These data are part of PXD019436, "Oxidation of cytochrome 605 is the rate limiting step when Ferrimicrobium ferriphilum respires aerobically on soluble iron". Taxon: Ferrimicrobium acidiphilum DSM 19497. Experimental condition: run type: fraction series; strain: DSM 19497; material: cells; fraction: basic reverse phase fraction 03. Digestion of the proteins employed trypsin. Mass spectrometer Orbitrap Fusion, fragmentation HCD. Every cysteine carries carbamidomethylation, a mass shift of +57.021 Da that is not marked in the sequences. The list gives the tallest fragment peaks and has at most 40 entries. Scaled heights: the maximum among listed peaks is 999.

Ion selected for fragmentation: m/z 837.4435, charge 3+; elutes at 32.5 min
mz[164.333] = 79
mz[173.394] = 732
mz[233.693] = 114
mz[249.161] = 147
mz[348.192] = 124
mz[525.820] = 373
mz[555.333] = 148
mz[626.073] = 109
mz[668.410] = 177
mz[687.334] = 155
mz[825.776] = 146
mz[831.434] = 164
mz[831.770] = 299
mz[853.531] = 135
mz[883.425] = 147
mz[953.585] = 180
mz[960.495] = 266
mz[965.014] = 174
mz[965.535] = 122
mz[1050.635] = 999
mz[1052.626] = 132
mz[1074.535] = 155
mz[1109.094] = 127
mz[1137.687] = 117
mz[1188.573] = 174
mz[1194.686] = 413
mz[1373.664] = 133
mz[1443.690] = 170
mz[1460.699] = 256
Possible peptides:
- LYAAYHAAVNNQGSPTAILAHTVK - strong
Modified residues: none
Elemental formula: C113H176N32O33
Mass error: +0.4 ppm
Explained intensity: 67%
Bond coverage: 11 of 23
Taxon: Ferrimicrobium acidiphilum
Neutral mass: 2509.309 Da
Ion assignments: a2 249.16, b3 348.19, y10(2+) 525.82, y5 555.33, y6 668.41, b13(2+) 687.33, precursor-H2O(3+) 831.43, precursor-NH3(3+) 831.77, y9 953.59, b9 960.50, y19(2+) 965.01, y10 1050.64, b10 1074.54, b11 1188.57, y12 1194.69, b13 1373.66, b14 1460.70